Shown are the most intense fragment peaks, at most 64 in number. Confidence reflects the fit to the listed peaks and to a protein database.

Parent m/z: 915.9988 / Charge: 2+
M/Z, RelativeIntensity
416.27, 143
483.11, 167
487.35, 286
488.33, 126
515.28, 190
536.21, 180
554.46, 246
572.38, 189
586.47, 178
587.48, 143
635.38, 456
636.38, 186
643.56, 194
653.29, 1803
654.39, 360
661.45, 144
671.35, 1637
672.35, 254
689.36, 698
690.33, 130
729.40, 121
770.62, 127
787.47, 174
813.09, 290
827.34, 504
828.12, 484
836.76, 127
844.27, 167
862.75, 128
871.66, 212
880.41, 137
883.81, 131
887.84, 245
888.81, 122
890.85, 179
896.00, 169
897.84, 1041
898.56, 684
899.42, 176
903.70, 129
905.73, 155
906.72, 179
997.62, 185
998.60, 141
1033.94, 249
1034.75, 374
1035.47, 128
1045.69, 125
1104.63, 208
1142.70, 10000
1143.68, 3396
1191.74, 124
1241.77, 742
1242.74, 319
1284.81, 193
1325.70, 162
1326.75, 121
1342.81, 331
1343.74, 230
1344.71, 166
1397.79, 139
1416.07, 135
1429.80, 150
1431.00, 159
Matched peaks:
- y(9), 871.66
- y(12) +PSS, 1142.70
- y(13) +V, 1241.77
- y(14) +T, 1342.81
- b(8), 689.36
- b(8)-H2O, 671.35
- a(13), 1104.63
- b(8)-H2O M+1, 672.35
- b(8) M+1, 690.33
- y(12) M+1, 1143.68
- y(13) M+1, 1242.74
- y(14) M+1, 1343.74
Candidates:
#1 SGIGSSTVPSSTALAVAAVR | very high
Chemical formula: C77H135N23O28; Intensity explained: 58%; Bond coverage: 4 of 19; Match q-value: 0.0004; Precursor neutral mass: 1829.983 Da; Order not shown by the fragments: S1-S6, P9-S11, T12-R20

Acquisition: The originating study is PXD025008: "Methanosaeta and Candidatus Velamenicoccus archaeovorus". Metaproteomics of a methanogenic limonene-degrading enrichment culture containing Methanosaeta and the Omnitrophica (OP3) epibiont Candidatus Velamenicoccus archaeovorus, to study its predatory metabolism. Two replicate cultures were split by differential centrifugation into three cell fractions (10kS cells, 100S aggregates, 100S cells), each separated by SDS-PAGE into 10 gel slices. Sample details: run type: fraction series; organism: Methanosaeta and Candidatus Velamenicoccus archaeovorus (enrichment culture); material: cells; medium: methanogenic medium with limonene as carbon source; fraction: gel slice 10. The protease here was trypsin. These are CID spectra acquired on LTQ Orbitrap Velos. Fragment m/z values are accurate only to about 0.5.